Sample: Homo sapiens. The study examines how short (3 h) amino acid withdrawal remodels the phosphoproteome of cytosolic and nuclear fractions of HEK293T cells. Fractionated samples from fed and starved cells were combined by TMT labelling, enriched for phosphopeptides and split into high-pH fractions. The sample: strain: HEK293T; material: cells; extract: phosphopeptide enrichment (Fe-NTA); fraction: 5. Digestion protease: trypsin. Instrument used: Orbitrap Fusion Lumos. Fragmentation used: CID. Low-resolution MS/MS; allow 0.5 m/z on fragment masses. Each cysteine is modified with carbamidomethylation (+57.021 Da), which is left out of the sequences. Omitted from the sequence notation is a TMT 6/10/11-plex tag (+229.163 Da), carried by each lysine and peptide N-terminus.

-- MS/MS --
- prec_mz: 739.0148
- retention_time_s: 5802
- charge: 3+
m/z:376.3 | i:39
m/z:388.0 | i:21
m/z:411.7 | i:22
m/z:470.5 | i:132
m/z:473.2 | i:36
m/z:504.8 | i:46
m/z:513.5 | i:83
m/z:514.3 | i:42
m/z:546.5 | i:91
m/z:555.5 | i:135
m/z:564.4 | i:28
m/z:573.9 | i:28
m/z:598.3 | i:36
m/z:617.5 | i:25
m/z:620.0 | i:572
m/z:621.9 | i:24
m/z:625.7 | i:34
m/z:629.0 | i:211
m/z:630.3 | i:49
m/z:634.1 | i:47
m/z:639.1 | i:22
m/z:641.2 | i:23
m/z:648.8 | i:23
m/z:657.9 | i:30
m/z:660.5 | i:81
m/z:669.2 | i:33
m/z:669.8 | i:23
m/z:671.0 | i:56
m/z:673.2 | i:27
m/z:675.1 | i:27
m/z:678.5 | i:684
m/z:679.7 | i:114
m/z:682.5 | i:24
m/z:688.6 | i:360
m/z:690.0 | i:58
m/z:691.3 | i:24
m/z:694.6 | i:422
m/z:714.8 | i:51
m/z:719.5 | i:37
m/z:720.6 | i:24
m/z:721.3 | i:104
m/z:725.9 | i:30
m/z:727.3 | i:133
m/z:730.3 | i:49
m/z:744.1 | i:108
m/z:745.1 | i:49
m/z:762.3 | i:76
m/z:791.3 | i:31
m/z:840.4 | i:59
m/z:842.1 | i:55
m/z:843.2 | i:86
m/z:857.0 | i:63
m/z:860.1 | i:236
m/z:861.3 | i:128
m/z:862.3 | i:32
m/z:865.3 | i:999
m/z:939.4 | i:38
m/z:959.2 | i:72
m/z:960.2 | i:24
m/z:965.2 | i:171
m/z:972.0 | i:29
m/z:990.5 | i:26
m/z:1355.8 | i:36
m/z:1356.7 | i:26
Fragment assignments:
m/z 388.0: y3
m/z 634.1: y5
m/z 860.1: y7
m/z 959.2: y8
m/z 840.4: b6
m/z 939.4: b7
m/z 470.5: b7^2
m/z 564.4: b9^2
m/z 629.0: b10^2
m/z 1355.8: b11
m/z 678.5: b11^2
m/z 727.3: b12^2
m/z 857.0: b14^2
m/z 965.2: b16^2
m/z 762.3: y7-H3PO4
m/z 842.1: y7-H2O
m/z 555.5: b9-H2O^2
m/z 620.0: b10-H2O^2
m/z 960.2: y8 M+1
m/z 1356.7: b11 M+1
Best hit: LAVPTEVSTEVPEMDTS[+79.9663]T - moderate / LAVPTEVSTEVPEMDTST[+79.9663] - very low / LAVPTEVSTEVPEMDT[+79.9663]ST - very low
From protein: Zinc finger protein 593 (ZNF593, O00488)
Observed mass: 2214.023 Da